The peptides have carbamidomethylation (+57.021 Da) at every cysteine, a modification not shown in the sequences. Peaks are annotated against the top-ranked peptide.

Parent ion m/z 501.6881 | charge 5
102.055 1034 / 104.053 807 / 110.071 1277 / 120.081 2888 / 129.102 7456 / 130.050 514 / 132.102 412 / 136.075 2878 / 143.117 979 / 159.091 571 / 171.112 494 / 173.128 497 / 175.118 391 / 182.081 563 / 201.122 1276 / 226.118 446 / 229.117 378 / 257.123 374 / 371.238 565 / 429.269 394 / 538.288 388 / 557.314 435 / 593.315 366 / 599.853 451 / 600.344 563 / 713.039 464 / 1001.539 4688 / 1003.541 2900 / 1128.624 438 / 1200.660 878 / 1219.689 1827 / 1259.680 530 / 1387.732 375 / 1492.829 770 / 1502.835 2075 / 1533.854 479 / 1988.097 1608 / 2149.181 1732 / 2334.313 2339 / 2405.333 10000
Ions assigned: y(1) +Y = 182.08, y(4) +VKE = 538.29, y(13) = 1533.85, y(19) = 2149.18, y(21) +GK = 2334.31, y(22) +A = 2405.33, b(2) +VA = 171.11, a(2) = 143.12, E immonium = 102.06, Y immonium = 136.08
Best candidate: VAGKGETLSKAQKQELGKLVKEY (fairly high)
Molecular formula: C111H190N30O35
Precursor mass error: +1.2 ppm
Backbone bonds with an ion: 6 of 22
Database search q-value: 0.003

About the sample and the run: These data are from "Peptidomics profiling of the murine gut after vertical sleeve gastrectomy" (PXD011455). Organism of origin: Mus musculus. The sample: extract: 80% acetonitrile supernatant, HLB solid phase extraction, reduced and alkylated peptides. Protease treatment was omitted before the peptides were measured. Which instrument? Q Exactive.